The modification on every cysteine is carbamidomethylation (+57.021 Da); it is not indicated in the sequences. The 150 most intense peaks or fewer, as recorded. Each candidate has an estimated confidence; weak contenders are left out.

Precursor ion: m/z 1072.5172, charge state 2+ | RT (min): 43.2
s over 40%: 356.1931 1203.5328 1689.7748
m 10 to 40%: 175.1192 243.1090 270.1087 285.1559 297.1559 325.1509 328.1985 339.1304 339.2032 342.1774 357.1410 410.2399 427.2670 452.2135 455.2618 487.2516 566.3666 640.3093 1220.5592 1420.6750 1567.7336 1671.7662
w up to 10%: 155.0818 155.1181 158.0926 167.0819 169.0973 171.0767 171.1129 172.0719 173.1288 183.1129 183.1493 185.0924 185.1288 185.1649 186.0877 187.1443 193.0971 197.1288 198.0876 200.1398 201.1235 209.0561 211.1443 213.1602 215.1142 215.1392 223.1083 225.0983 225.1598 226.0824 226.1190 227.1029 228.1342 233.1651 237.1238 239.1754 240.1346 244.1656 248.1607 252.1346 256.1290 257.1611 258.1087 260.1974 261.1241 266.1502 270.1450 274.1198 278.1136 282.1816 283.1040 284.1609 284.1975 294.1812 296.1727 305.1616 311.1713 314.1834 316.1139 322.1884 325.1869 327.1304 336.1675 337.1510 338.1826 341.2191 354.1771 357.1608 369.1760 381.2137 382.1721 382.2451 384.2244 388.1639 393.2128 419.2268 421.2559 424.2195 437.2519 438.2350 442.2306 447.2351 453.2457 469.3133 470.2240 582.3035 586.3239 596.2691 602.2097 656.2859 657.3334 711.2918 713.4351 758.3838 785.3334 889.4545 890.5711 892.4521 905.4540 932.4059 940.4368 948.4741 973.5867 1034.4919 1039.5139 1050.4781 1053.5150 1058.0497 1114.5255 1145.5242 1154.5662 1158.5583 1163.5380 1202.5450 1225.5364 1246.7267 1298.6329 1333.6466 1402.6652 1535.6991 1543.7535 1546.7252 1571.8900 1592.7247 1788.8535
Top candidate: no confident match

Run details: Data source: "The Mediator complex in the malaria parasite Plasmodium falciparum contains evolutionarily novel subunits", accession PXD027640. The sample originates from Plasmodium falciparum 3D7. Conditions of this sample: strain: 3D7; genotype: PfMed31 HA-tagged; treatment: bait: PfMed31-HA. enzyme=trypsin. MS instrument: Q Exactive.